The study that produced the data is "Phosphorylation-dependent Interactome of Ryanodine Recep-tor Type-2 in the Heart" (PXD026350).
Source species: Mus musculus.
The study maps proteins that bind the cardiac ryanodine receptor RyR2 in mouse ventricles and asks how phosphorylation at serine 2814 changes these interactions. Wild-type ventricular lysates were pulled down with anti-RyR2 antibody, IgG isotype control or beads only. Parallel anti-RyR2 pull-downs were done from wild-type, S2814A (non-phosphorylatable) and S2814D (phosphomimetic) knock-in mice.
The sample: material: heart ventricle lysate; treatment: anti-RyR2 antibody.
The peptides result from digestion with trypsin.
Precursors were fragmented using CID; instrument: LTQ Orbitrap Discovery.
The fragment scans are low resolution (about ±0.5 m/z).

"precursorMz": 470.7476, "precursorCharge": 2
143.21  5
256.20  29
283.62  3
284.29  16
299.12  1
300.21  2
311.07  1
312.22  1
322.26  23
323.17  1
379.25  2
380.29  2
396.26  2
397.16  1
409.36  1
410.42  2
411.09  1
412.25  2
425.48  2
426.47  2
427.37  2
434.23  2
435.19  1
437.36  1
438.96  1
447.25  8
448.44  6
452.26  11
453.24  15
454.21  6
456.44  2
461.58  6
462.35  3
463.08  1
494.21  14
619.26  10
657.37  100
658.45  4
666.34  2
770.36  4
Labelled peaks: 322.26: y2; 494.21: y4; 657.37: y5; 770.36: y6; 284.29: b2; 447.25: b3; 619.26: b5; 143.21: a1; 256.20: a2; 658.45: y5+i
Ranking:
- (cam)-ILYGDFR, probability 0.85
- something unlisted, probability 0.15
Modifications: carbamidomethylation on the N-terminus | Molecular formula: C44H65N11O12 | Intensity explained: 71% | Bond coverage: 4 of 6 | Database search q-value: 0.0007 | Precursor neutral mass: 939.481 Da | Order not shown by the fragments: G4-D5, F6-R7